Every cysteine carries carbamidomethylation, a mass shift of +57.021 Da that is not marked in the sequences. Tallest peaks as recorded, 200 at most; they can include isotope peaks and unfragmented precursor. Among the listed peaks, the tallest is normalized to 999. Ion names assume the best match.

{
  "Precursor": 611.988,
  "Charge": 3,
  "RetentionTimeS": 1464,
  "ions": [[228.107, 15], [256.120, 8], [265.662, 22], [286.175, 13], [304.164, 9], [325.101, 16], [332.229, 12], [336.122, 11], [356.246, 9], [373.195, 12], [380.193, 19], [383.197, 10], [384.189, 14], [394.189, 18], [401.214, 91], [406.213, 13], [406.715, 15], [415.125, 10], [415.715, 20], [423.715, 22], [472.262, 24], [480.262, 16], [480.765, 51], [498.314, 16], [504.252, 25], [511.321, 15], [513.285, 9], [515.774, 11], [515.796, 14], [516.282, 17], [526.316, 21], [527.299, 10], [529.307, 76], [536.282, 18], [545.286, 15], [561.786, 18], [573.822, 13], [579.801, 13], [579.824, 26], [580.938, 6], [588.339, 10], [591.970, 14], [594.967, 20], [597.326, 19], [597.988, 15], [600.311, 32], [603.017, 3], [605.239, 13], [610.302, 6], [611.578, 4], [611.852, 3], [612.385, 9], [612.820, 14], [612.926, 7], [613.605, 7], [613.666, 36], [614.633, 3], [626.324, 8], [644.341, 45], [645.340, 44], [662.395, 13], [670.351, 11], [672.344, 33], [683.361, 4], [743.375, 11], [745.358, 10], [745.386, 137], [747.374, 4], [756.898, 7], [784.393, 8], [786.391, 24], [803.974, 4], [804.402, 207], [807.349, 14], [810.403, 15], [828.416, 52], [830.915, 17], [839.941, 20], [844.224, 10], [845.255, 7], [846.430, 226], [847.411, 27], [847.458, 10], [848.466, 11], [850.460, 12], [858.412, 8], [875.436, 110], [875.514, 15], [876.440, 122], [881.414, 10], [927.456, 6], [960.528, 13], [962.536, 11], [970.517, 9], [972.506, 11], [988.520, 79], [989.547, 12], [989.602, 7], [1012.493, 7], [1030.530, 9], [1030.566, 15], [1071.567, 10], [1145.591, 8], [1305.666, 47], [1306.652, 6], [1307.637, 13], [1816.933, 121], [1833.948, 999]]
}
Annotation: y2 +ER = 304.16, y3 +P = 401.21, y4 +K = 529.31, y5 +D = 644.34, y6 +T = 745.39, y6^2 = 373.20, y7 +T = 846.43, y7^2 = 423.72, y8^2 +I = 480.26, y9 +A = 1030.57, y9^2 = 515.77, y10 +D = 1145.59, b5 = 526.32, b7 +YD = 804.40, b8 +A = 875.44, b9 +I = 988.52, b10^2 +T = 545.29, b12 +TD = 1305.67, y3-18 = 383.20, y3-17 = 384.19, y5-18 = 626.32, y7-18 = 828.42, y15-17^2 = 830.92, b6-17 = 672.34, b7-18 = 786.39, b7-17^2 = 394.19, b8-17 = 858.41, b9-18 = 970.52, b10-18 = 1071.57, b10-18^2 = 536.28, b14-18^2 = 756.90, a5 = 498.31, a9 = 960.53, precursor = 1833.95, internal AIT = 286.18, b8 iso1 = 876.44
Best candidate: RVVNGYDAITTDKPER, probability 99%
Monoisotopic mass: 1832.9381 Da | Share of listed intensity explained: 70% | Bonds covered: 10 of 15 | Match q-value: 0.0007 | Protein's organism: Flavobacterium johnsoniae | Measured neutral mass: 1832.942 Da | Termini: one end was not made by the enzyme | Order not shown by the fragments: R1-G5, E15-R16

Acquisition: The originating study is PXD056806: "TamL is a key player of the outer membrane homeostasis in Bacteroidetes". This one is from Flavobacterium johnsoniae. Recorded for this sample: medium: CYE medium. The proteins underwent trypsin digestion. The peptides were measured on timsTOF Pro.